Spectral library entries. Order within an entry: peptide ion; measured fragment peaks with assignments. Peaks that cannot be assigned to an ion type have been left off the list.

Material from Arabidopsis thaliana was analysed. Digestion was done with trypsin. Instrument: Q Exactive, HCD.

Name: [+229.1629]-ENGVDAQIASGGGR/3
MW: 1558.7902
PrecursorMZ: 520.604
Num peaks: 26
158.09 17 y1-17
159.08 11 int AS
175.12 74 y1
176.12 9 y1 M+1
187.07 8 int DA
200.10 8 int AQ
230.17 36 intact tag
273.12 8 int ASGG
329.15 5 y4-17
346.18 15 y4
359.21 6 b1
433.21 45 y5
473.25 8 b2
487.23 4 y6-17
504.25 94 y6
530.28 47 b3
601.35 13 a4
612.31 4 b4-17
617.34 42 y7
629.35 26 b4
727.35 4 b5-17
728.37 12 y8-17
744.37 100 b5
815.41 30 b6
915.47 11 a7
943.47 47 b7
Probability: 0.99

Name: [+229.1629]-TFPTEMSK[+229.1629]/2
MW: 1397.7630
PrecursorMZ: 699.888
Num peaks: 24
120.08 4 immonium F
230.17 90 intact tag
303.22 20 a1
328.15 5 int PTE
331.22 64 b1
376.27 28 y1
450.29 20 a2
460.28 8 b2-18
461.25 4 y6(2+)
463.31 21 y2
478.29 50 b2
594.35 25 y3
676.38 6 b4
690.89 14 prec-18(2+)
691.39 14 prec-18(2+) M+1
723.39 17 y4
777.43 4 a5
805.43 16 b5
824.44 13 y5
903.48 5 y6-18
921.49 100 y6
936.47 9 b6
1023.51 4 b7
1068.56 31 y7
Probability: 0.99